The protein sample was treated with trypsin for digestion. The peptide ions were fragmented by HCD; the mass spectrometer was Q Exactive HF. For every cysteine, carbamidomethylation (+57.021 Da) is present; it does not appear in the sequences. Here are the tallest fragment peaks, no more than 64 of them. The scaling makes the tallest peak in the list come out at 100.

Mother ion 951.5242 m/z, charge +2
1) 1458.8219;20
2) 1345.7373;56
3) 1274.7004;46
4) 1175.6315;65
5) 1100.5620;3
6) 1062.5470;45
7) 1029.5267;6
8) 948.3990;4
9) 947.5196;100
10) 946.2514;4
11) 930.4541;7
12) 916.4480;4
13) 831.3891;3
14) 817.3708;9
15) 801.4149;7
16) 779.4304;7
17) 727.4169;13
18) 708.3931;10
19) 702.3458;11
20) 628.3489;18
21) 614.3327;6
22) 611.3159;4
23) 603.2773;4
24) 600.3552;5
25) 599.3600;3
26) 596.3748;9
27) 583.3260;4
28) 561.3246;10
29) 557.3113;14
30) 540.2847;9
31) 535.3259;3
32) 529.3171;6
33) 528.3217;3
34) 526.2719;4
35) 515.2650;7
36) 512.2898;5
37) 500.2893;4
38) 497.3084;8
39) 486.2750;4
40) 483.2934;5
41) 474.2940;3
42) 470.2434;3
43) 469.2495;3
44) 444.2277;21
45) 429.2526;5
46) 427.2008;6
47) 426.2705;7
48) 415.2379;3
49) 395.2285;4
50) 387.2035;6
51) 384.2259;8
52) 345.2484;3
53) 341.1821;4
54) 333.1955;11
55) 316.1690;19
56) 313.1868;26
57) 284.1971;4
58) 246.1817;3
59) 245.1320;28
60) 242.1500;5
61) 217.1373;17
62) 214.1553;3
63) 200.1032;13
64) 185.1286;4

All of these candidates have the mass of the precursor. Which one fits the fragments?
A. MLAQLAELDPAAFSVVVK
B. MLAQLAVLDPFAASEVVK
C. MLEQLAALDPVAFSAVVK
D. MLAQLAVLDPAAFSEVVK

D. Matches (b and y ions) = 10 for A, 16 for B, 3 for C and 18 for D.

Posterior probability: 99%
Peaks accounted for:
| m/z | ion |
|---|---|
| 947.5196 | y9 |
| 1175.6315 | y11 |
| 1345.7373 | y13 |
| 1274.7004 | y12 |
| 1062.5470 | y10 |
| 245.1320 | b2 |
| 313.1868 | int. LAQ |
| 444.2277 | b4 |
| 1458.8219 | y14 |
| 316.1690 | b3 |
| 628.3489 | b6 |
| 217.1373 | a2 |
| 557.3113 | b5 |
| 200.1032 | int. AQ |
| 727.4169 | b7 |
| 561.3246 | y5 |
| 708.3931 | y6 |
| 540.2847 | b5-NH3 |
| 384.2259 | int. AQLA |
| 779.4304 | y7 |
| 426.2705 | int. LAQL |
| 529.3171 | a5 |
| 427.2008 | b4-NH3 |
| 387.2035 | int. PAAF |
| 242.1500 | int. QL |
| 600.3552 | a6 |
| 603.2773 | int. PAAFSE |
| 185.1286 | int. LA |
| 284.1971 | int. LAV |
| 345.2484 | y3 |
| 214.1553 | int. QL-CO |
| 474.2940 | y4 |
| 246.1817 | y2 |